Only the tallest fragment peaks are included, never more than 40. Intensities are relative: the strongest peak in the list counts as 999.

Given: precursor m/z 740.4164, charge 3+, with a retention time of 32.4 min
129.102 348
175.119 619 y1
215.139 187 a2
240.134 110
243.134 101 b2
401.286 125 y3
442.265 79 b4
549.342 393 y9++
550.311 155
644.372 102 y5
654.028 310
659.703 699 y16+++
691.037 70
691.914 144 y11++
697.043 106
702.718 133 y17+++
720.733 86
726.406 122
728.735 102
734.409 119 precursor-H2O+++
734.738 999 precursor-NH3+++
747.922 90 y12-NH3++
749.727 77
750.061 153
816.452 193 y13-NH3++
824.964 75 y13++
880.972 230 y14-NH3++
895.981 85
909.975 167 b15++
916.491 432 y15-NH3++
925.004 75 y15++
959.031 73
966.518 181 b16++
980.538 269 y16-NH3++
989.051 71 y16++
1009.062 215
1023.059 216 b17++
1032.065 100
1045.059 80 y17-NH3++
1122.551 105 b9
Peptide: LEKAEHERELALRNELIR
Est. probability: 0.99
Mods: none
Molecular formula: C95H163N31O30
Calculated mass: 2218.2182 Da
Precursor mass error: +4.1 ppm
Share of listed intensity explained: 74%
Protein: Spectrin beta chain, non-erythrocytic 1 (SPTBN1, Q01082)
Order not fixed by the main ion series: H6-E7, R8-E9, L10-R13, N14-E15

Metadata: The sample material stems from Homo sapiens. Recorded for this sample: clinical group: histologically normal; time: fetal; material: heart; extract: basic reversed-phase peptide fractionation; method: basic reversed-phase fractionation, LTQ Orbitrap Elite; fraction: 23. Digestion was done with trypsin. Fragmentation used: HCD.